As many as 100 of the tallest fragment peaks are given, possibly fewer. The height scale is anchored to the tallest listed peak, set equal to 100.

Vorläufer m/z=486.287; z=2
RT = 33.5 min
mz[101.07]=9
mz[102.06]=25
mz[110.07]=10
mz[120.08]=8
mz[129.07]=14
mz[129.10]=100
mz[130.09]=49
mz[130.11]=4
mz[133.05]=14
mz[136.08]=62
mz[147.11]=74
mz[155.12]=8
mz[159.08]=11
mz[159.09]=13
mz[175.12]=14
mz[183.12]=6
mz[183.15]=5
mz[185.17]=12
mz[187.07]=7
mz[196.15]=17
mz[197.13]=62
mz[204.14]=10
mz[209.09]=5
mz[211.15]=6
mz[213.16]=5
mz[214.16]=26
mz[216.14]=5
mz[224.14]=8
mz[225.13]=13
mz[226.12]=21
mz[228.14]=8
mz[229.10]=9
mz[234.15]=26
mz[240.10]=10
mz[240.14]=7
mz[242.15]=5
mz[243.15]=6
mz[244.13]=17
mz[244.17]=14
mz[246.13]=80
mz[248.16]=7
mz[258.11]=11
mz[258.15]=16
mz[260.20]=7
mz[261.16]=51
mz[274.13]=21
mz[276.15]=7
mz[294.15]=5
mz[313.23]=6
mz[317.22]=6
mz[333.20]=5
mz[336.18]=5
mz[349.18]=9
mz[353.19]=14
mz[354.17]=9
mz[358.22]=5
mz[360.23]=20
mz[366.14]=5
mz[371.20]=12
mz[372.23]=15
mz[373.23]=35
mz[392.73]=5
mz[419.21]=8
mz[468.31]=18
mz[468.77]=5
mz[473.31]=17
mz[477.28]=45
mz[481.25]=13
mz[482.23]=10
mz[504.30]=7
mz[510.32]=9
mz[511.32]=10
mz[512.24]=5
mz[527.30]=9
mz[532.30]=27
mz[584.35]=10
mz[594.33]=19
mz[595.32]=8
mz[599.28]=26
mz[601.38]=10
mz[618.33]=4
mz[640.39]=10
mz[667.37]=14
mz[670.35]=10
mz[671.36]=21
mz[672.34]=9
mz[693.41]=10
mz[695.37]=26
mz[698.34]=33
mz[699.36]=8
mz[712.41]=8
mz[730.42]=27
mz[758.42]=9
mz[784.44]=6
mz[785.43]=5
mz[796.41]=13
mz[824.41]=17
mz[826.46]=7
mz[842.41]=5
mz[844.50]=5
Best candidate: QIEQLVNK, 70% or QLEQLVNK, 25%
Precursor neutral mass: 970.559 Da
Peak identities for the first candidate:
| m/z | ion |
|---|---|
| 101.07 | a1 |
| 102.06 | imm. E |
| 129.10 | y1-H2O |
| 130.09 | y1-NH3 |
| 130.11 | y1-H2O 13C |
| 147.11 | y1 |
| 214.16 | a2 |
| 224.14 | b2-H2O |
| 225.13 | b2-NH3 |
| 242.15 | b2 |
| 243.15 | y2-H2O |
| 244.13 | y2-NH3 |
| 261.16 | y2 |
| 353.19 | b3-H2O |
| 354.17 | b3-NH3 |
| 360.23 | y3 |
| 371.20 | b3 |
| 473.31 | y4 |
| 477.28 | precursor-H2O^2+ |
| 481.25 | b4-H2O |
| 482.23 | b4-NH3 |
| 584.35 | y5-NH3 |
| 594.33 | b5-H2O |
| 595.32 | b5-NH3 |
| 601.38 | y5 |
| 693.41 | b6-H2O |
| 712.41 | y6-H2O |
| 730.42 | y6 |
Probable co-eluting peptide: C[+57.0215]LVSYDSK, charge 2, m/z 486.23; its peaks: y2 234.15, b2 274.13, y3 349.18, y4 512.24, y5 599.28, y6 698.34

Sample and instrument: Sample details: material: bacterial cells; medium: meat simulation medium; time: exponential growth phase. Digested with trypsin. For these measurements the instrument was Q Exactive HF-X and fragmentation was done by HCD.